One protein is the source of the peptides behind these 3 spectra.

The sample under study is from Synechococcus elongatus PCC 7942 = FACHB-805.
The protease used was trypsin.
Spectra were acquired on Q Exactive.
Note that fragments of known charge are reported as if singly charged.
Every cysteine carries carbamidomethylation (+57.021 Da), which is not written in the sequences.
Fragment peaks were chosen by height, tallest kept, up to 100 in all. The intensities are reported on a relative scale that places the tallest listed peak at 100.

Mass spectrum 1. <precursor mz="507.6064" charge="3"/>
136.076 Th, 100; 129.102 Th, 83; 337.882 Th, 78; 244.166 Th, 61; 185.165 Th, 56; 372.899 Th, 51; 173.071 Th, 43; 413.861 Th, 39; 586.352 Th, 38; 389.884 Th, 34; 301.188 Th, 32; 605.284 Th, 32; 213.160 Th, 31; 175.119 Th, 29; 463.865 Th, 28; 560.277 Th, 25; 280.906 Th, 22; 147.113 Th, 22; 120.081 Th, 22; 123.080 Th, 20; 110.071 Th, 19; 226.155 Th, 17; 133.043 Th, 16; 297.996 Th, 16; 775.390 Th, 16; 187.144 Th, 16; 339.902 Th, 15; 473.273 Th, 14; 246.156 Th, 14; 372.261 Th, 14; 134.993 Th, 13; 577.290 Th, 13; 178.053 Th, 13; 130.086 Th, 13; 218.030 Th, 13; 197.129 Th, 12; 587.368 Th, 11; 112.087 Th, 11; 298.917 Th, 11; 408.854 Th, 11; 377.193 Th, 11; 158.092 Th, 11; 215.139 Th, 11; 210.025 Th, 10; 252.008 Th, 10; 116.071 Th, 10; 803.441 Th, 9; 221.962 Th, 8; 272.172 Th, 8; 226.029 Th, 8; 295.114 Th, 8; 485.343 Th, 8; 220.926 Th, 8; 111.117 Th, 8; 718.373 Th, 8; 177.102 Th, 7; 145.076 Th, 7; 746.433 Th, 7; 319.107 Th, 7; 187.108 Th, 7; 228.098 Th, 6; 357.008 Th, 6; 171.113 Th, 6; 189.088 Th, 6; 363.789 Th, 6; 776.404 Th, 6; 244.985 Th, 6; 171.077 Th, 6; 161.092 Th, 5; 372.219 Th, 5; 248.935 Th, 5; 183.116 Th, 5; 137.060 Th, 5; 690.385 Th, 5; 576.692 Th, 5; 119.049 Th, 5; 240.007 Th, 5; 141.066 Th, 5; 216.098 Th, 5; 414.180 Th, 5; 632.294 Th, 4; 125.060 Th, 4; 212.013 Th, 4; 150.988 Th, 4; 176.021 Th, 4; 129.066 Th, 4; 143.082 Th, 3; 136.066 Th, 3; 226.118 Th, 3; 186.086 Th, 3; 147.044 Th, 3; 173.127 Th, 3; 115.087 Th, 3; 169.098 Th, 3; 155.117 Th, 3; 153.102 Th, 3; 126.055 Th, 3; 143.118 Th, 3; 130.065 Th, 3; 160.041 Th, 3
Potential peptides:
1) YGRPMLGCTIKPK (prob. 0.99)
Matched peaks: 112.087 immonium R-NH3; 129.102 y1-H2O+; 130.086 y1-NH3+; 133.043 immonium C(cam); 136.076 immonium Y; 147.113 y1+; 226.155 y2-H2O+; 244.166 y2+; 319.107 internal-GCT; 372.261 y3+; 377.193 b3+; 485.343 y4+; 577.290 a5+; 605.284 b5+; 718.373 b6+; 746.433 y6+; 775.390 b7+; 803.441 y7+

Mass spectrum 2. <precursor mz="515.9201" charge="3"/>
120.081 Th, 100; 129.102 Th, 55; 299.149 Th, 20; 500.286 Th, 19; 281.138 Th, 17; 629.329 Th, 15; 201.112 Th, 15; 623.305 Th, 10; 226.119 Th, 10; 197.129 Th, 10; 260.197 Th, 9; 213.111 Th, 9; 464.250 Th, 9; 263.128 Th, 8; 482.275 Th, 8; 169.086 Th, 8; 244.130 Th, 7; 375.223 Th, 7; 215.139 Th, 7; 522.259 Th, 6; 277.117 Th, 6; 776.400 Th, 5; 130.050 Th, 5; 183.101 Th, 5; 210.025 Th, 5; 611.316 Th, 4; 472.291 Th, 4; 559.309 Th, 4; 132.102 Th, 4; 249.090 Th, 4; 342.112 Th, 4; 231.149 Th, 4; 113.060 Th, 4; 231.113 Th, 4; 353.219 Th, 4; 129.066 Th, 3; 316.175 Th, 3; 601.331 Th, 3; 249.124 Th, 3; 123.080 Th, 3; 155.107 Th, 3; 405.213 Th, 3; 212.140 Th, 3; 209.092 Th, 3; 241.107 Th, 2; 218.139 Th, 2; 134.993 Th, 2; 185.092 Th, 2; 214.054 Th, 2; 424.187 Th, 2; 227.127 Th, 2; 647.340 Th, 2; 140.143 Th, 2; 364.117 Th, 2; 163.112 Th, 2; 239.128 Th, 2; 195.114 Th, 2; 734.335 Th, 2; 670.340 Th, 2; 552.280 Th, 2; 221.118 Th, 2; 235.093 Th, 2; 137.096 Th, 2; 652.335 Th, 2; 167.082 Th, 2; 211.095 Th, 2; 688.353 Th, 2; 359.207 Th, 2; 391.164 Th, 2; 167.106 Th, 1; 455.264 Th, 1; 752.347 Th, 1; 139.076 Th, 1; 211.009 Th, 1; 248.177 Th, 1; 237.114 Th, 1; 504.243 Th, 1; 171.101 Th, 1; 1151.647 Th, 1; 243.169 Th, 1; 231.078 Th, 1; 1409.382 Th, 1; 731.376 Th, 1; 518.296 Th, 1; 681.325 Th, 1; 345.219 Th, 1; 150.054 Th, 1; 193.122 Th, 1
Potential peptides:
1) EIKFEFETM(ox)DKL (prob. 0.99)
Matched peaks: 120.081 immonium F; 132.102 y1+; 215.139 a2+; 243.169 y2-NH3+; 260.197 y2+; 353.219 b3-H2O+; 364.117 internal-TM(ox)D; 375.223 y3+; 391.164 internal-M(ox)DK; 405.213 internal-KFE; 424.187 internal-FEF; 500.286 b4-H2O+; 504.243 y4-H2O+; 518.296 b4+; 522.259 y4+; 552.280 internal-KFEF; 559.309 y5-CH4SO+; 623.305 y5+; 629.329 b5-H2O+; 647.340 b5+; 688.353 y6-CH4SO+; 734.335 y6-H2O+; 752.347 y6+; 776.400 b6-H2O+

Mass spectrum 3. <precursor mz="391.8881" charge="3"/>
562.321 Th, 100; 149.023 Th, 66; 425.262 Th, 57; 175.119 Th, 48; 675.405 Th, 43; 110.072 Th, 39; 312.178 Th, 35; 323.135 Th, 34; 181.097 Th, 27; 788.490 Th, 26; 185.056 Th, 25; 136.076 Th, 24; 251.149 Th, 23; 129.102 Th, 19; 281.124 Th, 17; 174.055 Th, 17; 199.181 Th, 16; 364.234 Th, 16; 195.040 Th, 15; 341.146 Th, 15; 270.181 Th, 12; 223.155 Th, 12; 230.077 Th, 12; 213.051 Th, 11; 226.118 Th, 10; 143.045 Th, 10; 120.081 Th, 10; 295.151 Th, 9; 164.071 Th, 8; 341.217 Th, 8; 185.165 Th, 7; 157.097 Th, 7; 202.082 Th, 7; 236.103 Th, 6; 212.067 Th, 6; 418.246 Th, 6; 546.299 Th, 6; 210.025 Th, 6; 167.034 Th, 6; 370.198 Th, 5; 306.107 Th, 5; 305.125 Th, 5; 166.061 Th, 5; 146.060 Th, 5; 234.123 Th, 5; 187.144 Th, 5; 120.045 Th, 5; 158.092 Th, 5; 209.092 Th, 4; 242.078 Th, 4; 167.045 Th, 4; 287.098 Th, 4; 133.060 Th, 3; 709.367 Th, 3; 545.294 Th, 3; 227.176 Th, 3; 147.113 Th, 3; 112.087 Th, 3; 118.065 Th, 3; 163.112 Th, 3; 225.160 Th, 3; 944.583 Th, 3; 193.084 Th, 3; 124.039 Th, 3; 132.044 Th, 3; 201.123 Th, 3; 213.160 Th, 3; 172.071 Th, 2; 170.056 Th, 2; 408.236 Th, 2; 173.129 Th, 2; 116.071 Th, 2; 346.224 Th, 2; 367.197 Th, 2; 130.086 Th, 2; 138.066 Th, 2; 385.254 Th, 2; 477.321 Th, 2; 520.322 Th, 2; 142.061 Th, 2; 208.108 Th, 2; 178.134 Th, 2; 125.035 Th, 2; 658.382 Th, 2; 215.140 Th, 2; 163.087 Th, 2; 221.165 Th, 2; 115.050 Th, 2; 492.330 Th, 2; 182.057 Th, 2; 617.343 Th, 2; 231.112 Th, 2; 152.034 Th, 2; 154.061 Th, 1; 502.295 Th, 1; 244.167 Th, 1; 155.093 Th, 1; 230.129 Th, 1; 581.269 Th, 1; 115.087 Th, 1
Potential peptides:
1) DNGVLLHIHR (prob. 0.99)
Matched peaks: 110.072 immonium H; 112.087 immonium R-NH3; 129.102 internal-GV-CO; 157.097 internal-GV; 158.092 y1-NH3+; 172.071 internal-NG; 175.119 y1+; 185.165 internal-VL-CO; 199.181 internal-LL-CO; 202.082 a2+; 212.067 b2-H2O+; 213.051 b2-NH3+; 213.160 internal-VL; 223.155 internal-LH-CO; 227.176 internal-LL; 230.077 b2+; 251.149 internal-LH; 270.181 internal-GVL; 287.098 b3+; 295.151 y2-NH3+; 312.178 y2+; 364.234 internal-LLH; 408.236 y3-NH3+; 425.262 y3+; 477.321 internal-LLHI; 545.294 y4-NH3+; 562.321 y4+; 658.382 y5-NH3+; 675.405 y5+; 788.490 y6+; 944.583 y8+

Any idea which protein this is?
Ribulose bisphosphate carboxylase large chain (cbbL, Q31NB3).

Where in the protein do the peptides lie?
YGRPMLGCTIKPK (162-174), DNGVLLHIHR (283-292), EIKFEFETMDKL (461-472).

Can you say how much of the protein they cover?
Of 472 residues, they cover 35 (7%).